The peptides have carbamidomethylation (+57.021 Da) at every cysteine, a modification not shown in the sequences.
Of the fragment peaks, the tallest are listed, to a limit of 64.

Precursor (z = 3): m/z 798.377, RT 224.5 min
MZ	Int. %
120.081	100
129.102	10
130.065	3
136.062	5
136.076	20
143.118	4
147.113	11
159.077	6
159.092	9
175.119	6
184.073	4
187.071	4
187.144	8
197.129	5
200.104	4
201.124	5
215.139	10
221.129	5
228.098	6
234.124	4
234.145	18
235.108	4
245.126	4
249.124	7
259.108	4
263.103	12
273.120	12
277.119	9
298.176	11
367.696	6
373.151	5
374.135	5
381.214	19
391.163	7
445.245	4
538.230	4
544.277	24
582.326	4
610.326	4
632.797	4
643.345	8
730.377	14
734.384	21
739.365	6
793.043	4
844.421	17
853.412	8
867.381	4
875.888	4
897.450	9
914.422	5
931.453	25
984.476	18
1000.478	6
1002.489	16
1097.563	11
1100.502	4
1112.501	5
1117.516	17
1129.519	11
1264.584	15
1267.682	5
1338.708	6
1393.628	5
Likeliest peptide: LTTFFENFEFDASNSVYFSK
Assignment confidence: confident
Formula: C113H153N23O35; Bonds covered: 16 of 19; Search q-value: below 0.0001
Explained peaks:
- imm F, 120.081
- y8, 931.453
- y4, 544.277
- imm Y, 136.076
- y3, 381.214
- y2, 234.145
- y9-H2O, 984.476
- y10, 1117.516
- y7, 844.421
- y9, 1002.489
- y11, 1264.584
- y6, 730.377
- internal-ASN, 273.120
- internal-FD, 263.103
- b3-H2O, 298.176
- b9, 1129.519
- y1, 147.113
- y1-H2O, 129.102
- b2, 215.139
- internal-FE, 277.119
- y5, 643.345
- b7, 853.412
- a2, 187.144
- internal-TF, 249.124
- internal-FEN, 391.163
- b8, 1000.478
- internal-AS, 159.077
- b6, 739.365
- internal-FEN-H2O, 373.151
- internal-TF-CO, 221.129
- b9-NH3, 1112.501
- b2-H2O, 197.129
- y12, 1393.628
- y8-NH3, 914.422
- y11^2, 632.797
- a5, 582.326
- b5, 610.326
- b4-H2O, 445.245
- internal-FFEN, 538.230
- internal-FS, 235.108
- internal-FE-H2O, 259.108
- internal-DA, 187.071

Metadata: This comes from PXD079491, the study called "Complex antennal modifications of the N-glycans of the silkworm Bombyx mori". Organism of origin: Bombyx mori. Experimental condition: extract: HILIC glycopeptide enrichment, trypsin in-solution digest. The sample was digested using trypsin. MS/MS on Q Exactive HF, fragmentation by HCD.